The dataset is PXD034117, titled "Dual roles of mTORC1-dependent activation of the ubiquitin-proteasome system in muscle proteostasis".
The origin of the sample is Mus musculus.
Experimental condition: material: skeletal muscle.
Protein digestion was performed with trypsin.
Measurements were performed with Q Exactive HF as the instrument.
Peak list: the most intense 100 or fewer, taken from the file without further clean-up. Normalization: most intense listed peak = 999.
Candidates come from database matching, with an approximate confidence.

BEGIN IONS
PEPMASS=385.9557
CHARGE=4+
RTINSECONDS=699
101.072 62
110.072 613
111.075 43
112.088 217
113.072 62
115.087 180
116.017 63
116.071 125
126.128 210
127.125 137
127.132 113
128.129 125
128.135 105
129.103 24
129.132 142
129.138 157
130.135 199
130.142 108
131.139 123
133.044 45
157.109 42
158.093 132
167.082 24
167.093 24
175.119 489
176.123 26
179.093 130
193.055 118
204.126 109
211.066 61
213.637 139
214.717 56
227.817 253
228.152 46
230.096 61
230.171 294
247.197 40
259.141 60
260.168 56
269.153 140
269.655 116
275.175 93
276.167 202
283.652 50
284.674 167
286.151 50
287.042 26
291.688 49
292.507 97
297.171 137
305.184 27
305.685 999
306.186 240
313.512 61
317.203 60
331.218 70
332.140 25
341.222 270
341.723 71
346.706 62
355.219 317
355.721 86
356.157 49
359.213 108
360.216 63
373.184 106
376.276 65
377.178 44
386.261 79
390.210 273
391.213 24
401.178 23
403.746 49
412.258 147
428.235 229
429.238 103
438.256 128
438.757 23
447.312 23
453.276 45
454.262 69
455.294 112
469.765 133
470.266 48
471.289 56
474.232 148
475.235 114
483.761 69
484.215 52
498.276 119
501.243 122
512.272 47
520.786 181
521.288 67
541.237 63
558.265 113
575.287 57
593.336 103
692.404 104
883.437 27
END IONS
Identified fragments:
305.685  b3^2
110.072  Imm-H
175.119  y1
355.219  b4^2
230.171  whole tag
390.210  y3
306.186  b3^2 iso1
112.088  Imm-R-NH3
126.128  reporter
276.167  y2
130.135  reporter
129.138  reporter
129.132  reporter
127.125  reporter
297.171  b3-NH3^2
158.093  y1-NH3
128.129  reporter
131.139  reporter
501.243  y4-NH3
558.265  y5-NH3
127.132  reporter
204.126  b3^3
130.142  reporter
373.184  y3-NH3
128.135  reporter
692.404  b4-NH3
593.336  b3-NH3
355.721  b4^2 iso1
454.262  b2
483.761  b6^2
101.072  Imm-Q
346.706  b4-NH3^2
317.203  b1
259.141  y2-NH3
575.287  y5
403.746  b5^2
512.272  b7^2
133.044  Imm-C(cam)
111.075  Imm-H iso1
157.109  y1-H2O
176.123  y1 iso1
391.213  y3 iso1
401.178  int(GQNT)
Proposed sequence: [TMT6plex]-SHRVPC[Carbamidomethyl]GQNTR
Posterior probability: 99%
Next best: n/a
Monoisotopic mass: 1539.7891 Da
Precursor mass error: +3.0 ppm
Explained intensity: 58%
Cleavages seen: 10 of 10
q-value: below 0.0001
Protein match: Titin (Ttn, A2ASS6)
Position in protein: 34171-34181
Organism: Mus musculus
Order not fixed by the main ion series: none